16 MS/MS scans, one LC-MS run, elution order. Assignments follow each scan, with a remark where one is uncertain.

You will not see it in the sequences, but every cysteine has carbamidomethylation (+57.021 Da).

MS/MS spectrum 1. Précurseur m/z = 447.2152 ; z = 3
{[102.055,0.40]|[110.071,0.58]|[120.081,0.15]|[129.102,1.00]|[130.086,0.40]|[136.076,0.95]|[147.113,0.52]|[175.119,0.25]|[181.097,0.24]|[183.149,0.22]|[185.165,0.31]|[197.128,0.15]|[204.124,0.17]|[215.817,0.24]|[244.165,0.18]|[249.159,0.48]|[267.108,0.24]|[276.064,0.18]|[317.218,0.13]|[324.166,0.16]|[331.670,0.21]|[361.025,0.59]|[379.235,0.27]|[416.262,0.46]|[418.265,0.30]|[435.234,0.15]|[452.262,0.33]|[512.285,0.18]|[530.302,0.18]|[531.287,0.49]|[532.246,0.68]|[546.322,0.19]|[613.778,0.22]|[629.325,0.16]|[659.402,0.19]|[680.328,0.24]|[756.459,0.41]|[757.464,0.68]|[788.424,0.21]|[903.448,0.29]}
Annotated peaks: -
Rank 1: no reliable match

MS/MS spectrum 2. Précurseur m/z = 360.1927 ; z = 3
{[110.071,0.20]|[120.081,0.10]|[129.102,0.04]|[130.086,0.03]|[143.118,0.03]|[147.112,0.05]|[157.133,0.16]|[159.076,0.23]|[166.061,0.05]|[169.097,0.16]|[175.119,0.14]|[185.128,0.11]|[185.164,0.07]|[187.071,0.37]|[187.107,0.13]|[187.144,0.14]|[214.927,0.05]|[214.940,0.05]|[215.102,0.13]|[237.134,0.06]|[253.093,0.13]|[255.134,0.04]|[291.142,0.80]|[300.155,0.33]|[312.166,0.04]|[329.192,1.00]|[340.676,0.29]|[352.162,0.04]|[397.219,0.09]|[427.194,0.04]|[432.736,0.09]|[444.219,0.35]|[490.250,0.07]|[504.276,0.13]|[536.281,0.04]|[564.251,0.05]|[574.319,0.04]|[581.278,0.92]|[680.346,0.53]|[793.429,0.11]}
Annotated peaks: {"y1+": 175.119, "y3+": 329.192, "y4+": 444.219, "y5+": 581.278, "y5++": 291.142, "y6+": 680.346, "y6++": 340.676, "y7+": 793.429, "y7++": 397.219, "y8++": 432.736, "b2+": 215.102, "y3-NH3+": 312.166, "y4-NH3+": 427.194, "y5-NH3+": 564.251, "a2+": 187.107, "int AL-CO": 157.133, "int AL": 185.128, "int VH": 237.134, "int HD": 253.093, "int VHD": 352.162, "imm(H)": 110.071}
Rank 1: AE[Methyl]ALVHDGPR
Certainty: 0.90
Could also be: nothing close
Modifications: methylation on E2
Residues the ladder does not order: A1-E2, G8-P9

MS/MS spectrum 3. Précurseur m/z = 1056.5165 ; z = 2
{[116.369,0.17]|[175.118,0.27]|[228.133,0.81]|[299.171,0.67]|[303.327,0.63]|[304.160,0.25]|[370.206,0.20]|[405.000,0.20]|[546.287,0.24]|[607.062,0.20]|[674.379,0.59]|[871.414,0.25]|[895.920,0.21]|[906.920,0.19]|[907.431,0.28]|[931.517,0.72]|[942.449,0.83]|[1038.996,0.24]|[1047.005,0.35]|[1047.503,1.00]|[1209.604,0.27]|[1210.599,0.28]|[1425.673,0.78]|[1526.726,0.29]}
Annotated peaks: {"y1+": 175.118, "y2+": 304.160, "y11+": 1425.673, "y12+": 1526.726, "y14++": 871.414, "y15++": 906.920, "y16++": 942.449, "b2+": 228.133, "b3+": 299.171, "b4+": 370.206, "b16-NH3++": 895.920, "precursor-H2O++": 1047.005, "precursor-NH3++": 1047.503}
Rank 1: VQAANTTSDYDREKLDER at M+1
Certainty: 0.75
Could also be: something unlisted (prob. 0.25)

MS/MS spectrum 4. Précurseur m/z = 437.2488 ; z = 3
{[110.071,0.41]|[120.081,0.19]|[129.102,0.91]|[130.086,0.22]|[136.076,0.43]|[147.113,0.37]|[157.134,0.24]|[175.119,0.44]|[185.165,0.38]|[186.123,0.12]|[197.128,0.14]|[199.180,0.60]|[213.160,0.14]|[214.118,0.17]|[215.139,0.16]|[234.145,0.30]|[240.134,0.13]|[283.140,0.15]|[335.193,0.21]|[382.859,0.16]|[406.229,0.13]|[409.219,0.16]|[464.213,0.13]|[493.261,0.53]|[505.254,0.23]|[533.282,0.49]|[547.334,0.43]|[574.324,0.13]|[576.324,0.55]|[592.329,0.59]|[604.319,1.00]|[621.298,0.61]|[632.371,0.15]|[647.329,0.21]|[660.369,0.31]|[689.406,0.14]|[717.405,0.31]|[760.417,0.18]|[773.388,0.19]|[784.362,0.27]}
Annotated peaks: {"y1+": 147.113, "y2+": 234.145, "y3+": 335.193, "y4+": 406.229, "y5+": 493.261, "y6+": 592.329, "b4+": 533.282, "b5+": 604.319, "b6+": 717.405, "y1-H2O+": 129.102, "y1-NH3+": 130.086, "y6-H2O+": 574.324, "a5+": 576.324, "a6+": 689.406, "imm(Y)": 136.076}
Rank 1: RYVNALVSATSK at M+1
Certainty: 0.99
Could also be: nothing close
Modifications: none
Residues the ladder does not order: R1-N4

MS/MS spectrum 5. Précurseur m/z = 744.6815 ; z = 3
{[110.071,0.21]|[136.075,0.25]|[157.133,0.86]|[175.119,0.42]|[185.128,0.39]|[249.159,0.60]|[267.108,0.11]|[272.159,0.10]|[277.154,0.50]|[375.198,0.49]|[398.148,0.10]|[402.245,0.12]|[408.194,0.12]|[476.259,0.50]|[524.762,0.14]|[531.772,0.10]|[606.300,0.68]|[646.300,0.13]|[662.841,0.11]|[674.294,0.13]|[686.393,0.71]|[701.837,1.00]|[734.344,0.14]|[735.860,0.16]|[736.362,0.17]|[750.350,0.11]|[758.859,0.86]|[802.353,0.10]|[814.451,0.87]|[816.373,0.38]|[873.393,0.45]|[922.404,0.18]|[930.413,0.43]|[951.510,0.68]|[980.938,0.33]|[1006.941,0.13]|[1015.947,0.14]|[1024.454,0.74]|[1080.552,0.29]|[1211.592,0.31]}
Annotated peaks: -
Rank 1: no confident match

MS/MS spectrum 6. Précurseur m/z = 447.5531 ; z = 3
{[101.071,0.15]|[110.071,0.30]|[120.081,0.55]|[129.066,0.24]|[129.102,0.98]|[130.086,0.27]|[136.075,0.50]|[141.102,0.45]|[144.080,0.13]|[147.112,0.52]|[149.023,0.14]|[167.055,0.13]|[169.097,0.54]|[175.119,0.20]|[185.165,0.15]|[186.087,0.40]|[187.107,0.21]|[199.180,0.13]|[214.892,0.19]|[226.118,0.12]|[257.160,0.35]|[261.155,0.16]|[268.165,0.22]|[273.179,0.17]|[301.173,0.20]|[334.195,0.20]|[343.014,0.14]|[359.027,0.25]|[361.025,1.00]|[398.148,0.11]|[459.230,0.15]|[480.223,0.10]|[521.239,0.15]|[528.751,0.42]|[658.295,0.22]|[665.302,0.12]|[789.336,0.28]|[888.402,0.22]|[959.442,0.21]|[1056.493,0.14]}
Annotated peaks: {"y1+": 147.112, "y2+": 261.155, "y4+": 521.239, "y5+": 658.295, "y6+": 789.336, "y7+": 888.402, "y8+": 959.442, "y8++": 480.223, "y9+": 1056.493, "y9++": 528.751, "b2+": 129.066, "b3+": 186.087, "y1-H2O+": 129.102, "y1-NH3+": 130.086, "a2+": 101.071, "int VPA": 268.165, "int MHE": 398.148, "int PAVMHE": 665.302, "imm(H)": 110.071}
Rank 1: AGGVPAVMHEMNK
Certainty: 0.99
Could also be: nothing close
Modifications: none
Residues the ladder does not order: A1-G2, E10-M11

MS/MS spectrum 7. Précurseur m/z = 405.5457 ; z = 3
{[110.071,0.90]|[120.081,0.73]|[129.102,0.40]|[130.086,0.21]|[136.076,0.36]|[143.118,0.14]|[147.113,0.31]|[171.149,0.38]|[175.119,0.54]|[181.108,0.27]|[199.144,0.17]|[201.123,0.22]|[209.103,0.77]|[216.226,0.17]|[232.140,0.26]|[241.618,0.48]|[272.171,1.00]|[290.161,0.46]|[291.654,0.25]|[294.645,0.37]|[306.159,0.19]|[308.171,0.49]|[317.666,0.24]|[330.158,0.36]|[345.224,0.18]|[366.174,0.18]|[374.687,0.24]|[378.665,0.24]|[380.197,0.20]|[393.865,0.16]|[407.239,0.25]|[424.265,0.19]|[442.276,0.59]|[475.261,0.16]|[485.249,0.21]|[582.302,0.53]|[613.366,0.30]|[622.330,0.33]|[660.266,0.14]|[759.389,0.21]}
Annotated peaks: {"y1+": 175.119, "y2+": 232.140, "y3+": 345.224, "y4+": 442.276, "b2+": 209.103, "b3+": 308.171, "b4+": 407.239, "b6+": 660.266, "y4-H2O+": 424.265, "b3-H2O+": 290.161, "b7-NH3++": 378.665, "a2+": 181.108, "imm(H)": 110.071}
Rank 1: HAVVNDLPLGR and an aluminium ion in place of three protons (+23.958 Da), position not fixed by the fragments
Certainty: 0.90
Could also be: nothing close

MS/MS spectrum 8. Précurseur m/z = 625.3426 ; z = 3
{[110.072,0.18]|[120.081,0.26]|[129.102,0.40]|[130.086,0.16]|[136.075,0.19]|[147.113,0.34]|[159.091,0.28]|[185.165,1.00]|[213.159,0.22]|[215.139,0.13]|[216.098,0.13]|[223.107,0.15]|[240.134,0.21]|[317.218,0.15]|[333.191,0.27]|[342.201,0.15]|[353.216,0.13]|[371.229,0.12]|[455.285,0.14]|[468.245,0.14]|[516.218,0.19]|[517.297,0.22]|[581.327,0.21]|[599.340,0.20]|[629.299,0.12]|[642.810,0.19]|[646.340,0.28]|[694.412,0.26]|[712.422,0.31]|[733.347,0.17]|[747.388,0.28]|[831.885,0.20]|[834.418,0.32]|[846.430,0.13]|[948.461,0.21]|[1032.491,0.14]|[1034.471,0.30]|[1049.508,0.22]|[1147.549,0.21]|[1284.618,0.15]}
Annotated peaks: {"y1+": 147.113, "y3+": 317.218, "y5+": 517.297, "y6+": 646.340, "y7+": 747.388, "y8+": 834.418, "y9+": 948.461, "y1-H2O+": 129.102, "y1-NH3+": 130.086, "a2+": 216.098, "int IDI": 342.201, "int IDIL": 455.285}
Rank 1: ENIDILLINSTEAEAVK at M+2
Certainty: 0.90
Could also be: nothing close
Modifications: none
Residues the ladder does not order: E1-I8, A13-E14, A15-V16

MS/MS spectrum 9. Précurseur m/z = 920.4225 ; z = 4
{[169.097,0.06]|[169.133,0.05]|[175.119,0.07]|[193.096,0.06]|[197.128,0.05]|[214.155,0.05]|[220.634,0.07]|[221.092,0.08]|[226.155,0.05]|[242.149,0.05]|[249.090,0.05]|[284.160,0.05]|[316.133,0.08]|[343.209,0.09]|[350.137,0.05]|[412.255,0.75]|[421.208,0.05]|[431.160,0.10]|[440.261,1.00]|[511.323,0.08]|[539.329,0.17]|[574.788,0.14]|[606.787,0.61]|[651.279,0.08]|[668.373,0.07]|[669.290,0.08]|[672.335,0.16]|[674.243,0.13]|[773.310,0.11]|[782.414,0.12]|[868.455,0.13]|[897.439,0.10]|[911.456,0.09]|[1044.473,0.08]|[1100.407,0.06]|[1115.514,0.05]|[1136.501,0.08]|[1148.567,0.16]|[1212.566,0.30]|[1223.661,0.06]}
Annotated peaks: -
Rank 1: unknown

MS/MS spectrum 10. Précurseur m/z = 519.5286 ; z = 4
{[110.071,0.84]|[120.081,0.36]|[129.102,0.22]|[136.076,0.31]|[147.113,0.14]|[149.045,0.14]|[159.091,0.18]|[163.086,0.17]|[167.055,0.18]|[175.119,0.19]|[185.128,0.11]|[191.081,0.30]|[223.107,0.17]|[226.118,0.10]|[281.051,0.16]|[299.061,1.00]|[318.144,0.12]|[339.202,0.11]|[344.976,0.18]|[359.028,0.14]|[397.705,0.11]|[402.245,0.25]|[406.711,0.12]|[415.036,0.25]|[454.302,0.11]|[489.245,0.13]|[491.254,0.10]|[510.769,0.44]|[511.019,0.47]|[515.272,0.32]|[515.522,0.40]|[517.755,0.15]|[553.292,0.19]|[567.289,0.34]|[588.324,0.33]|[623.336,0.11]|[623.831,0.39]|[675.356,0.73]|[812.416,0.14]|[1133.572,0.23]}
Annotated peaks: {"y1+": 175.119, "y3+": 402.245, "y4+": 588.324, "y5+": 675.356, "y6+": 812.416, "y6++": 406.711, "y6-H2O++": 397.705, "b9-NH3++": 489.245, "b10-NH3++": 517.755, "b11-NH3+": 1133.572, "b11-NH3++": 567.289, "b12-H2O++": 623.336, "b12-NH3++": 623.831, "precursor-NH3++++": 515.272, "imm(H)": 110.071, "imm(F)": 120.081, "imm(W)": 159.091, "precursor-NH3++++ isotope": 515.522}
Rank 1: KGFTLRPGDGVIHSWLNR plus a sodium ion in place of a proton (+21.982 Da), site not determined
Certainty: 0.40
Could also be: something unlisted (prob. 0.60)

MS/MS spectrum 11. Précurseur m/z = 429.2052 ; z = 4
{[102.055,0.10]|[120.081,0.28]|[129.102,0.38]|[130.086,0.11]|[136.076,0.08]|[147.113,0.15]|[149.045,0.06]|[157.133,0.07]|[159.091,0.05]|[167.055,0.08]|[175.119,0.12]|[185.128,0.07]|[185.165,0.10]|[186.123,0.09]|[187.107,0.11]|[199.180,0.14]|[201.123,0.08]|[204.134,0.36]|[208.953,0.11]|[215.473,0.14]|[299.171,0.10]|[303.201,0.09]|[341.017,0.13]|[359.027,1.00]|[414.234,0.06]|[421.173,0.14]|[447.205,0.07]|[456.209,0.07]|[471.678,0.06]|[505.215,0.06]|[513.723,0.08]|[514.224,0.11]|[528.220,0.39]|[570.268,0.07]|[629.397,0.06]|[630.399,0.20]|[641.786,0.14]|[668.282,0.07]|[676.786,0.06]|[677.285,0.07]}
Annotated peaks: {"y1+": 147.113, "y2+": 204.134, "y3+": 303.201, "y8++": 456.209, "y9++": 513.723, "y10++": 570.268, "b2+": 185.128, "b3+": 299.171, "y1-H2O+": 129.102, "y1-NH3+": 130.086, "y2-H2O+": 186.123, "y2-NH3+": 187.107, "y4-H2O+": 414.234, "y8-H2O++": 447.205, "y9-NH3++": 505.215, "a2+": 157.133, "imm(E)": 102.055, "imm(F)": 120.081}
Rank 1: IANFEIDVDINEVGK with a calcium ion in place of two protons (+37.947 Da) (unlocalised)
Certainty: 0.90
Could also be: nothing close

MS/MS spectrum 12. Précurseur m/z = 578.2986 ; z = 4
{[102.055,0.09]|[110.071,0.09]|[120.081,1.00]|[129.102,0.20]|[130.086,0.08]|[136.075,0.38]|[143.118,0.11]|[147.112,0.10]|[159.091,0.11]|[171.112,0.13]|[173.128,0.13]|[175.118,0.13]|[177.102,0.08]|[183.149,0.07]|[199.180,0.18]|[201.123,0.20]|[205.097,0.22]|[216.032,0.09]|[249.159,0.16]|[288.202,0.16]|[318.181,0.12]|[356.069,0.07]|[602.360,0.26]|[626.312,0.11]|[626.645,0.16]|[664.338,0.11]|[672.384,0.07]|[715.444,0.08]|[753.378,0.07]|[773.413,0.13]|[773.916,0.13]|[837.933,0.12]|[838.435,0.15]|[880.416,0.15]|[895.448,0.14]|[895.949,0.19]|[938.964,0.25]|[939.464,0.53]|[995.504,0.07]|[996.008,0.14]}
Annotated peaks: {"y1+": 175.118, "y2+": 288.202, "y5+": 602.360, "y6+": 715.444, "y11++": 672.384, "y13++": 773.413, "y14++": 837.933, "y15++": 895.448, "y16++": 938.964, "y16+++": 626.312, "y17++": 995.504, "b2+": 205.097, "b3+": 318.181, "a2+": 177.102, "int GL-CO": 143.118, "int GL": 171.112, "int LS-CO": 173.128, "int LS": 201.123, "imm(E)": 102.055, "imm(F)": 120.081, "y16+++ isotope": 626.645, "y13++ isotope": 773.916, "y14++ isotope": 838.435, "y15++ isotope": 895.949, "y16++ isotope": 939.464, "y17++ isotope": 996.008}
Rank 1: FGLLSDESDRTLEEIGKELR at M+3
Certainty: 0.90
Could also be: nothing close
Modifications: none
Residues the ladder does not order: F1-G2, S8-D9, R10-E14, G16-E18

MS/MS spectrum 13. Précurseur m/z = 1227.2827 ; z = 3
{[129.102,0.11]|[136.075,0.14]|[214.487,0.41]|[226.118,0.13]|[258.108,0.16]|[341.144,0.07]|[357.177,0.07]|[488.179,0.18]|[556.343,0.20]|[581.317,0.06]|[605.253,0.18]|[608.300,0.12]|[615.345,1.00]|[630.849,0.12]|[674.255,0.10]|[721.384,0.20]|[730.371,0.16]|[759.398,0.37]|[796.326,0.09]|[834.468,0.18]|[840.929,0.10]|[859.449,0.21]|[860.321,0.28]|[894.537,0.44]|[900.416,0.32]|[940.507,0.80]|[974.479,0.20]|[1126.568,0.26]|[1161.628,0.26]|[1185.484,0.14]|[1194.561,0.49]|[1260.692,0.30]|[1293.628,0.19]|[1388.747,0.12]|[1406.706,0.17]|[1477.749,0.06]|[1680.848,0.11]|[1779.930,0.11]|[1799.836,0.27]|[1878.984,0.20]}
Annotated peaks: {"y16+": 1799.836, "b5+": 608.300, "b6+": 721.384, "b7+": 834.468, "b11+": 1161.628, "b11++": 581.317, "b12+": 1260.692, "b12++": 630.849, "y1-H2O+": 129.102, "int GEA": 258.108, "imm(Y)": 136.075}
Rank 1: IIDEHIIGGNVVDEYVIPEQMWGEAIDPATQVK at M+1
Certainty: 0.55
Could also be: something unlisted (prob. 0.45)

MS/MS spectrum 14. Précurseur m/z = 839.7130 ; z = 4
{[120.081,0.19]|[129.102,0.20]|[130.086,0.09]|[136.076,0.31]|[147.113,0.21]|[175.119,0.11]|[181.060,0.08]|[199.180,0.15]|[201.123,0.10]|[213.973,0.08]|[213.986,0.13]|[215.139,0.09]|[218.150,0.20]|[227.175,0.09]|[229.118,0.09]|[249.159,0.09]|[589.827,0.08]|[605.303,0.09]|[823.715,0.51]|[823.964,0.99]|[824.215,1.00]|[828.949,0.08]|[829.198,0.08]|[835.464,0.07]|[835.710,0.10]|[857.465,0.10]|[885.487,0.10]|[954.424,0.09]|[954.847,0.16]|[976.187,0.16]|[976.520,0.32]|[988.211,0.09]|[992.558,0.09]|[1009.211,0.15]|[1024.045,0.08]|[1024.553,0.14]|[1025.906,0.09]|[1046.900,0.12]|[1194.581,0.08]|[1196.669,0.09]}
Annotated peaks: {"y1+": 147.113, "y2+": 218.150, "y11++": 589.827, "y20++": 1024.045, "b2+": 227.175, "b12+": 1196.669, "b29+++": 976.187, "b30+++": 1009.211, "b31+++": 1046.900, "y1-H2O+": 129.102, "y1-NH3+": 130.086, "y2-NH3+": 201.123, "b21-NH3++": 1024.553, "a2+": 199.180, "precursor-CH4SO++++": 823.715, "precursor-NH3++++": 835.464, "precursor-CH4SO++++ isotope": 823.964, "precursor-CH4SO++++ 2nd isotope": 824.215, "precursor-NH3++++ isotope": 835.710, "b29+++ isotope": 976.520}
Rank 1: IILRPASEGTGTIAGGAM[Oxidation]RPVLELAGIQDVIAK with a sodium ion in place of a proton (+21.982 Da); the site is not settled
Certainty: 0.35
Could also be: something unlisted (prob. 0.65)

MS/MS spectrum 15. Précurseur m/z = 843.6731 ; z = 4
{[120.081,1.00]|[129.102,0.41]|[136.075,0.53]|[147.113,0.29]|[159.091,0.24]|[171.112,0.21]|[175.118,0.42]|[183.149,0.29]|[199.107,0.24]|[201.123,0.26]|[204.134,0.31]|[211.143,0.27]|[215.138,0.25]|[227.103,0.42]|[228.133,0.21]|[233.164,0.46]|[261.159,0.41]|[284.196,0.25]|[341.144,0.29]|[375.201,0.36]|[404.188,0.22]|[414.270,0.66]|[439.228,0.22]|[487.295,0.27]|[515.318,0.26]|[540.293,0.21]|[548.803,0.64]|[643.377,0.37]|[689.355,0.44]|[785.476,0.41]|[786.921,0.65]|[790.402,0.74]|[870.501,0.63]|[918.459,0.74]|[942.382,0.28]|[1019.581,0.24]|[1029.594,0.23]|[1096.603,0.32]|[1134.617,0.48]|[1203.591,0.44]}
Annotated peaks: {"y1+": 147.113, "y2+": 204.134, "y4+": 414.270, "y5+": 515.318, "y6+": 643.377, "y8+": 870.501, "y10+": 1096.603, "y10++": 548.803, "b2+": 261.159, "b3+": 375.201, "y1-H2O+": 129.102, "y10-NH3++": 540.293, "a2+": 233.164, "int LG": 171.112, "int PL-CO": 183.149, "int TP": 199.107, "int PL": 211.143, "int PE": 227.103, "int LN": 228.133, "int NPE": 341.144, "imm(F)": 120.081}
Rank 1: LFNATNFLQLNQEHFDDLNPENIQTPLGK at M+1
Certainty: 0.85
Could also be: something unlisted (prob. 0.15)
Modifications: none
Residues the ladder does not order: L1-F2, A4-N19, P20-E21, N22-I23, P26-L27

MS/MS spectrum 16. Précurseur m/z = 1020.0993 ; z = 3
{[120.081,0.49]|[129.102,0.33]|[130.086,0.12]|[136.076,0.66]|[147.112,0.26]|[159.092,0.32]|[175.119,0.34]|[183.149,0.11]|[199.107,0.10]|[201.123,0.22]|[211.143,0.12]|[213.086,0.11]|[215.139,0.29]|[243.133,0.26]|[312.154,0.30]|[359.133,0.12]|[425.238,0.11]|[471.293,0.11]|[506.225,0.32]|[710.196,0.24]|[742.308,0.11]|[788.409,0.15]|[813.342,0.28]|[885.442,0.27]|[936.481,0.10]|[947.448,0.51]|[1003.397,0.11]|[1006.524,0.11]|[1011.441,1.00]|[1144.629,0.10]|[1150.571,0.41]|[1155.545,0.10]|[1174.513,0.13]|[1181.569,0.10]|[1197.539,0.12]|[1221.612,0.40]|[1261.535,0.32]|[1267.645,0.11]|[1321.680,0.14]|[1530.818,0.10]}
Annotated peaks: {"y1+": 147.112, "y6+": 742.308, "y7+": 813.342, "y9+": 1011.441, "y9++": 506.225, "y10+": 1174.513, "y11+": 1261.535, "y1-H2O+": 129.102, "y1-NH3+": 130.086, "y9-CH4SO+": 947.448, "y11-CH4SO+": 1197.539, "a2+": 201.123, "int PT": 199.107, "int WGD": 359.133, "imm(F)": 120.081, "imm(Y)": 136.076, "imm(W)": 159.092}
Rank 1: LDDTAGFMMVEEWGDVSYPTAFGM[Oxidation]EDK at M+1
Certainty: 0.60
Could also be: something unlisted (prob. 0.40)

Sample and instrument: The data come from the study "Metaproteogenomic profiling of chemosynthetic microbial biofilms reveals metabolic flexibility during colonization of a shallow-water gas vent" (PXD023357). Recorded for this sample: organism: microbial mat metagenome (Epsilon- and Gammaproteobacteria); material: filamentous microbial biofilm; setting: shallow-water marine gas vent, about 3 m depth; extract: total protein, Laemmli buffer and urea, in-gel trypsin digest; method: label-free nanoLC-MS/MS, C18, Q Exactive HF, data-dependent acquisition. The peptides result from digestion with trypsin.